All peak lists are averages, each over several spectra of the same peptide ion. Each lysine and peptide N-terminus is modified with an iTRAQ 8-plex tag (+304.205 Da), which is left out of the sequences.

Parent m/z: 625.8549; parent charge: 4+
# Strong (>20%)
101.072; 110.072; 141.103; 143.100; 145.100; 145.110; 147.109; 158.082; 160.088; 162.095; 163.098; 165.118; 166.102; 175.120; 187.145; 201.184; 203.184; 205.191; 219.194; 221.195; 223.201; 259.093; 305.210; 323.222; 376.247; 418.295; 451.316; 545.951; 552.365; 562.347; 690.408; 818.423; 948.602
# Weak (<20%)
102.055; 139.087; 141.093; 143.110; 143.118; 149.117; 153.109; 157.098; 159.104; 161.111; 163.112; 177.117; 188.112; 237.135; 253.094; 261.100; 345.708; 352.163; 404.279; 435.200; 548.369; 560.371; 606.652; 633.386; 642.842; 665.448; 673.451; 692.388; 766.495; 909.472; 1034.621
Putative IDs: {"ISGAGIQESHVHDVTITK": "99%"}
PTMs: only the fixed ones | Calculated monoisotopic mass: 2499.3907 Da | Explained intensity: 34% | Source protein: Inosine-5'-monophosphate dehydrogenase (guaB, P0ADG7) | Location: 462-479 | Organism: Escherichia coli
Fragment annotation: 451.316 = y(1); 552.365 = y(2); 665.448 = y(3); 766.495 = y(4); 418.295 = b(1); 562.347 = b(3); 633.386 = b(4); 690.408 = b(5); 642.842 = b(10)(2+); 818.423 = b(13)(2+); 545.951 = b(13)(3+); 909.472 = b(15)-H2O(2+); 352.163 = internal-VHD; 101.072 = imm(Q); 102.055 = imm(E); 110.072 = imm(H); 305.210 = intact tag

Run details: organism=Escherichia coli. Precursor fragmentation: HCD.